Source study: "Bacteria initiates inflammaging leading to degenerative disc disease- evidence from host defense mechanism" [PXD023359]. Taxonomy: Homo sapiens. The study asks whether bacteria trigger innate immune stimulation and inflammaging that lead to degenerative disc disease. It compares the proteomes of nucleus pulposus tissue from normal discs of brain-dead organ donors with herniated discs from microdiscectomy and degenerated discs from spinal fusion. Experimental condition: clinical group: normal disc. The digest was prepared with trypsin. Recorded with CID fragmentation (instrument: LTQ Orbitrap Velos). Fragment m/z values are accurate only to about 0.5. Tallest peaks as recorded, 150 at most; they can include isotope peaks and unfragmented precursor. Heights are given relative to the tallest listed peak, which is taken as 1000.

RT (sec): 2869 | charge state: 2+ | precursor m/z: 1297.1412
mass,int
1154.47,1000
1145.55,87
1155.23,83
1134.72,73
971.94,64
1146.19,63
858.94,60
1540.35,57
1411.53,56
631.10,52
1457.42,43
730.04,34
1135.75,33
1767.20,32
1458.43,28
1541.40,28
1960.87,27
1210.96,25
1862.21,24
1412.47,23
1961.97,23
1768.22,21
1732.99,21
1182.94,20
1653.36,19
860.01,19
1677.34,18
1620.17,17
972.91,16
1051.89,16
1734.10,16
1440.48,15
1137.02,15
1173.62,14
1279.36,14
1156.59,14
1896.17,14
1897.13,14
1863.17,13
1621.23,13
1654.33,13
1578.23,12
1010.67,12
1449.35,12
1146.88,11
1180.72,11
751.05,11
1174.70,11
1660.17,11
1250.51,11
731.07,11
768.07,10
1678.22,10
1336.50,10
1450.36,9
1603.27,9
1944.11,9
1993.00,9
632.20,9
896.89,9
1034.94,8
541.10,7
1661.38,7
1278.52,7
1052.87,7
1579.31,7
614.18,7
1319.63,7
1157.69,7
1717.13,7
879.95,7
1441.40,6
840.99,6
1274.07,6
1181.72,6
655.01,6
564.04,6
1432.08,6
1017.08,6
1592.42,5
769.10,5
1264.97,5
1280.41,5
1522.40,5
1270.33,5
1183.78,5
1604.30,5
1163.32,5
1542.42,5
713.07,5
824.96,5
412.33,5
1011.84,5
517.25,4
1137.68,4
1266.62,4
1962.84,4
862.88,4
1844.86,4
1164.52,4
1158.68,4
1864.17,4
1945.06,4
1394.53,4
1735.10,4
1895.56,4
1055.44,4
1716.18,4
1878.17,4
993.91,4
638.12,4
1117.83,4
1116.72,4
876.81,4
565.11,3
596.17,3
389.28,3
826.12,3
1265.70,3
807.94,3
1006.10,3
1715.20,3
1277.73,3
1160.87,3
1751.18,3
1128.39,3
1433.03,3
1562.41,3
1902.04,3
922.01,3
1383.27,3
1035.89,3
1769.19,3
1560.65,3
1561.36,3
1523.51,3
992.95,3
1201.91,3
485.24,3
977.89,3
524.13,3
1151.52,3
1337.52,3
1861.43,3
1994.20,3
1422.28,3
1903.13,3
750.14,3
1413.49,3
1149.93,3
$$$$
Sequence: (+57.02)-NIPTVNENLENYYLEVNQLEK, 0.35
Observed mass: 2592.268 Da
Fragment matches:
mz,ion
631.10,y5
632.20,y5 isotope
730.04,y6
731.07,y6 isotope